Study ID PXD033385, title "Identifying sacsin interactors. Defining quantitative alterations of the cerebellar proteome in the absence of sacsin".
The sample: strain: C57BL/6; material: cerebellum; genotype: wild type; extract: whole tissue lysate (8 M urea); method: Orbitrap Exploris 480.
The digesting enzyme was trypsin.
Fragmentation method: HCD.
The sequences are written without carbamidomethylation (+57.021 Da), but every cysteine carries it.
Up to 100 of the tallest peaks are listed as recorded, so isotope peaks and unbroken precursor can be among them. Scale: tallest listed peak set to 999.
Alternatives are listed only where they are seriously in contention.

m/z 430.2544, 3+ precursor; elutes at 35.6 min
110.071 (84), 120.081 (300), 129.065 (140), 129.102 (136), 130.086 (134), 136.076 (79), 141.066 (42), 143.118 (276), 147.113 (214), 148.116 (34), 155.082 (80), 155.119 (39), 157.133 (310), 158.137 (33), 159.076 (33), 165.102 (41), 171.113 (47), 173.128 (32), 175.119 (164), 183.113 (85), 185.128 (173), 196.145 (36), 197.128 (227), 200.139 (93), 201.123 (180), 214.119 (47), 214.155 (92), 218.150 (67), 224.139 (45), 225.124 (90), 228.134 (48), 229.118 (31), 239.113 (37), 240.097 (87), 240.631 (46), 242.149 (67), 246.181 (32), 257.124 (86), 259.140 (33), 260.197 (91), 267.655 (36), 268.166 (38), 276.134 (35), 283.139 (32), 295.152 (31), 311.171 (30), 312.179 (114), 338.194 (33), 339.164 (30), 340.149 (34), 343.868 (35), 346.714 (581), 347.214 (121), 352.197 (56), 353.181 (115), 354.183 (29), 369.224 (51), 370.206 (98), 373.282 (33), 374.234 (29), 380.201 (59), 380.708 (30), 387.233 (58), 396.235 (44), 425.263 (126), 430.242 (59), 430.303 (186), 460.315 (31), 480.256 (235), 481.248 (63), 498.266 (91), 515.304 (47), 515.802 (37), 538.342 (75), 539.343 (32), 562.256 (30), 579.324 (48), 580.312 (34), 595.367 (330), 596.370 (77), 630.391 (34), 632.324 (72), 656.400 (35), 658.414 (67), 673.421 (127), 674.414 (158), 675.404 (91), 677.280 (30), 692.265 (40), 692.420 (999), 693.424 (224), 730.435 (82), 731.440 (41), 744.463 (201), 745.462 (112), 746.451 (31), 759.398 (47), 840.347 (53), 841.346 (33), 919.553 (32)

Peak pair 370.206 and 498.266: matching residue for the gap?
A difference of 128.060 is observed; it matches glutamine (Q), residue mass 128.059.

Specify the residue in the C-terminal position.
R (arginine).

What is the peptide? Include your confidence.
- QLQQVPGLLHR 99%

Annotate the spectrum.
mz,ion
110.07,imm(H)
143.12,int. GL-CO
155.08,int. PG
171.11,int. GL
175.12,y1+
197.13,int. VP
200.14,int. QV-CO
214.16,a2+
224.14,b2-H2O+
225.12,b2-NH3+
228.13,int. QV
242.15,b2+
257.12,int. QQ
268.17,int. PGL
295.15,y2-NH3+
312.18,y2+
338.19,y6-NH3++
346.71,y6++
347.21,y6++ isotope
352.20,b3-H2O+
353.18,b3-NH3+
354.18,b3-NH3+ isotope
370.21,b3+
425.26,y3+
480.26,b4-H2O+
481.25,b4-NH3+
498.27,b4+
538.34,y4+
539.34,y4+ isotope
579.32,b5-H2O+
580.31,b5-NH3+
595.37,y5+
596.37,y5+ isotope
675.40,y6-NH3+
692.42,y6+
693.42,y6+ isotope
919.55,y8+
Likely co-fragmented peptide: IANVSILK/2 at m/z 429.28, with y1+ 147.11, b2+ 185.13, y2+ 260.20, y3+ 373.28, y4+ 460.32, y6+ 673.42, y7+ 744.46